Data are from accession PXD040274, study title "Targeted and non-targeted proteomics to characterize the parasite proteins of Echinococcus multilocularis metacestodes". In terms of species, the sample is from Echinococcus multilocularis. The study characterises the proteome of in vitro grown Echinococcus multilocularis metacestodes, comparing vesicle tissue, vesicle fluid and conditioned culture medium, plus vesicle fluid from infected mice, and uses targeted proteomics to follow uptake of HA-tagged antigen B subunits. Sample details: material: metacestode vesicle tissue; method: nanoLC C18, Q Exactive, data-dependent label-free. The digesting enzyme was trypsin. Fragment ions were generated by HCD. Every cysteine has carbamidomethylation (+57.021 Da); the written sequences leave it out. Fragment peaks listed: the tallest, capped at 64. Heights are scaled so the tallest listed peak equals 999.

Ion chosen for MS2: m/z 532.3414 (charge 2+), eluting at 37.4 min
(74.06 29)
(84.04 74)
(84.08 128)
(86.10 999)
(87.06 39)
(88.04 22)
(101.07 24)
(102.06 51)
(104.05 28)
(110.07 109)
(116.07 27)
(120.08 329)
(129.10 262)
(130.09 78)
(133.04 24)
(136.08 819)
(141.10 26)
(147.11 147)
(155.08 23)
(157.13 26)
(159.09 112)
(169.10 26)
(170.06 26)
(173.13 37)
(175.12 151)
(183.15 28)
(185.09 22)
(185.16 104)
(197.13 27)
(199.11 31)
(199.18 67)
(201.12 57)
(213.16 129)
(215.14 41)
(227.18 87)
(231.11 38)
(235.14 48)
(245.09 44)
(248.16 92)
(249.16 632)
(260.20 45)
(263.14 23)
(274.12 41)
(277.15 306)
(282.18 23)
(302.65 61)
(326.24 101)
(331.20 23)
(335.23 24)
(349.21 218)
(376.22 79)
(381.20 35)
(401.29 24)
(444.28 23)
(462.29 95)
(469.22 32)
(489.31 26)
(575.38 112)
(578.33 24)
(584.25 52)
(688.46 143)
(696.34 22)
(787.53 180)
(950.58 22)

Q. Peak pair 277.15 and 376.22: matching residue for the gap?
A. The observed gap, 99.07, agrees with the residue mass of valine (V), 99.07.

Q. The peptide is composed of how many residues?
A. Residue count: 9.

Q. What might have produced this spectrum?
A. LYVLLITTK
Assignment confidence: almost certain, 99%
Runners-up: none in contention

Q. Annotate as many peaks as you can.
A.
86.10	imm. L/I
136.08	imm. Y
249.16	a2
277.15	b2
129.10	y1-H2O
349.21	y3
787.53	y7
147.11	y1
688.46	y6
213.16	int. VL
84.08	imm. K-NH3
575.38	y5
185.16	int. VL-CO
326.24	int. VLL
462.29	y4
248.16	y2
227.18	int. LL
376.22	b3
130.09	y1-NH3
199.18	int. LL-CO
235.14	int. YV-CO
215.14	int. IT
74.06	imm. T
197.13	int. IT-H2O
489.31	b4
263.14	int. YV
444.28	y4-H2O
331.20	y3-H2O

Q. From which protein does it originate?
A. Coatomer subunit delta (EmuJ_000345100, A0A068XZU5), residues 90 to 98.